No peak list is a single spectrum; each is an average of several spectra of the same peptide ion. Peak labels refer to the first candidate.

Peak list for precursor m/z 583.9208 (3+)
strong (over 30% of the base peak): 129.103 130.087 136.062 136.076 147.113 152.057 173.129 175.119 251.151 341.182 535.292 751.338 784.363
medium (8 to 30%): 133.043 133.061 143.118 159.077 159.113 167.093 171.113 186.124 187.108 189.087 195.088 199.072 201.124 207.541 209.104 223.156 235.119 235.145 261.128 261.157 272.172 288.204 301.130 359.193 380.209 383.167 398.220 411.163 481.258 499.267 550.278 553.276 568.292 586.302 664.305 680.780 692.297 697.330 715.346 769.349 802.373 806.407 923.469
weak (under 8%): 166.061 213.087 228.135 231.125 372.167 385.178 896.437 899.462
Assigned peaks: {"y1": 147.113, "y3": 359.193, "y5": 553.276, "b2": 251.151, "b3": 398.220, "b4": 499.267, "b5": 586.302, "b6": 715.346, "b7": 802.373, "y1-18": 129.103, "y1-17": 130.087, "y3-18": 341.182, "y6-18": 664.305, "y7-98": 751.338, "b3-18": 380.209, "b4-18": 481.258, "b5-18": 568.292, "b6-18": 697.330, "b7-18": 784.363, "a2": 223.156}
Interpretation: HLFTSESVS(ph)EGHPDK
Reliability: low
Lower-ranked matches: HLFTSES(ph)VSEGHPDK (very low)
The doubt is over which residue is modified.

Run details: The specimen is from Escherichia coli. Fragmentation = HCD.